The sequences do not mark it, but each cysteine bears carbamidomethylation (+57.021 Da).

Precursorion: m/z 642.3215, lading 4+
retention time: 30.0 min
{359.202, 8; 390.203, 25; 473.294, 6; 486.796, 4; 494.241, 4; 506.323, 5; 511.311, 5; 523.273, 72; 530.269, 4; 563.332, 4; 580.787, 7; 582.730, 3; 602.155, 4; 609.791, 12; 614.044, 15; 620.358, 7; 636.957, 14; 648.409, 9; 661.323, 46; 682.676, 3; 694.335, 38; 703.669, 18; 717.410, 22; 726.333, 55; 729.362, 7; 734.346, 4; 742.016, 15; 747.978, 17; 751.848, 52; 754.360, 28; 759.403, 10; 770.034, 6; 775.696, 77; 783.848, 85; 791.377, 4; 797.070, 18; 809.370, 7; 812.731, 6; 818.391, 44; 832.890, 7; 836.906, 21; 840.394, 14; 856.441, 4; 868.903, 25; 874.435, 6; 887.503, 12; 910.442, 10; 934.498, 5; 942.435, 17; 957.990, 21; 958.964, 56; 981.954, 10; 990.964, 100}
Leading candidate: IKTDKPFGIN[Deamidated]GSM[Oxidation]DLRDGVDASGR (confidence 99%)
PTMs: deamidation on N10 and oxidation on M13; Elemental formula: C107H176N32O39S; Calculated monoisotopic mass: 2565.2493 Da; Explained intensity: 71%; Order not fixed by the main ion series: G11-M13, L15-D17, G18-D20, A21-R24
Fragment annotation: 390.203 y4 | 523.273 y10(2+) | 580.787 y11(2+) | 661.323 y7 | 694.335 y14-CH4SO(2+) | 703.669 y20(3+) | 726.333 y14(2+) | 742.016 y21(3+) | 751.848 y15-CH4SO(2+) | 775.696 y22(3+) | 783.848 y15(2+) | 818.391 y23(3+) | 840.394 y16(2+) | 868.903 y17(2+) | 887.503 b8 | 942.435 y18(2+) | 958.964 y19-CH4SO(2+) | 981.954 y19-H2O(2+) | 990.964 y19(2+)

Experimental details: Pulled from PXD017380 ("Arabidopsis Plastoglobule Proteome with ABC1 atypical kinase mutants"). Sample species: Arabidopsis thaliana. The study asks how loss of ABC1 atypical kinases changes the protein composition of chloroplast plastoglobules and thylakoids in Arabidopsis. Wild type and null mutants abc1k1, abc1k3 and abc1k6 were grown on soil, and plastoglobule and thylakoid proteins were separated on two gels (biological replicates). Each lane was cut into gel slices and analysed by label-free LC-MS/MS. The sample: strain: Col-0; time: 2.5 weeks growth; medium: soil, 16 hour photoperiod. Digest: trypsin. What were the spectra measured on? Q Exactive.